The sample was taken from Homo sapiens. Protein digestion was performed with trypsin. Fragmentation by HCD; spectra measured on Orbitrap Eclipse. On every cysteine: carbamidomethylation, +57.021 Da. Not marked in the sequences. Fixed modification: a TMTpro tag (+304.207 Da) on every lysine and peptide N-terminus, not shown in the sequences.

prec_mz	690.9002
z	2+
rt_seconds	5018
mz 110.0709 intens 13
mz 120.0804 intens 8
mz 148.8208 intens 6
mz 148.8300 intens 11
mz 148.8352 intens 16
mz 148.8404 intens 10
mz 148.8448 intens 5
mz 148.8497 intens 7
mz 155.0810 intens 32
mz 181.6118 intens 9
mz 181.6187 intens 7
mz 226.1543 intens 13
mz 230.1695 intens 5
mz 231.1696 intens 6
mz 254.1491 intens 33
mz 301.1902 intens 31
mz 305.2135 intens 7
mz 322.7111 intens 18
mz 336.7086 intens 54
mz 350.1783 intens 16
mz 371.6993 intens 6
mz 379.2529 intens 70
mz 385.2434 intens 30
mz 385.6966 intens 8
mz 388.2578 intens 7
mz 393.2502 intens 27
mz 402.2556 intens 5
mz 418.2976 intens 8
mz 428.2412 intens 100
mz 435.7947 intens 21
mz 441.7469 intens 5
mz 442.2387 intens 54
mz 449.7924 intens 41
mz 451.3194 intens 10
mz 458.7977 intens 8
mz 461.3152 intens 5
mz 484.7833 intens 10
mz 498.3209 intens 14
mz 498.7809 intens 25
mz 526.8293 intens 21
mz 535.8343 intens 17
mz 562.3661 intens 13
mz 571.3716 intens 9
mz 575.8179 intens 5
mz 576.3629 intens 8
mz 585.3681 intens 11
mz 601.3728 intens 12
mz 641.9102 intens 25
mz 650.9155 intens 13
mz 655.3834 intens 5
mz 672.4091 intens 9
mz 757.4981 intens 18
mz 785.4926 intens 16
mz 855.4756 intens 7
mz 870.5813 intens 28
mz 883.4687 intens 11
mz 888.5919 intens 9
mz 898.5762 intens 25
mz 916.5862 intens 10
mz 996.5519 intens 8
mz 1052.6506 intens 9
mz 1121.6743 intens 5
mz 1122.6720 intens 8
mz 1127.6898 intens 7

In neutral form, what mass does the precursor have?
A neutral mass of 1379.786 Da follows from (m/z − 1.00728) × 2.

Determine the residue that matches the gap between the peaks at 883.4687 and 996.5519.
The separation is 113.0832, consistent with leucine or isoleucine (L/I) at residue mass 113.0841.

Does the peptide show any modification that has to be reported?
Yes, the peptide has phosphorylation on S3.

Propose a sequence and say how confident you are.
RAS[Phospho]AILPGVL (near certain)

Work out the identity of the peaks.
231.1696 (y2), 254.1491 (internal-PGV), 305.2135 (cleaved tag), 385.2434 (y4), 393.2502 (b5-H3PO4^2+), 442.2387 (b5^2+), 449.7924 (b6-H3PO4^2+), 461.3152 (b1), 498.7809 (b6^2+), 526.8293 (b8-H3PO4^2+), 575.8179 (b8^2+), 576.3629 (b9-H3PO4^2+), 601.3728 (b3-H3PO4), 641.9102 (precursor-H3PO4^2+), 672.4091 (b4-H3PO4), 785.4926 (b5-H3PO4), 855.4756 (a5), 883.4687 (b5), 898.5762 (b6-H3PO4), 996.5519 (b6), 1052.6506 (b8-H3PO4)

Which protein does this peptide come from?
Protein Niban 1 (NIBAN1, Q9BZQ8), residues 600 to 609.

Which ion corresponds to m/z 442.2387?
Ion: b5^2+. m/z: 442.2387. Corresponds to the first 5 residues (RASAI), charge 2+.

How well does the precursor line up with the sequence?
The calculated m/z equals 690.9004; accordingly, the error equals -0.3 ppm.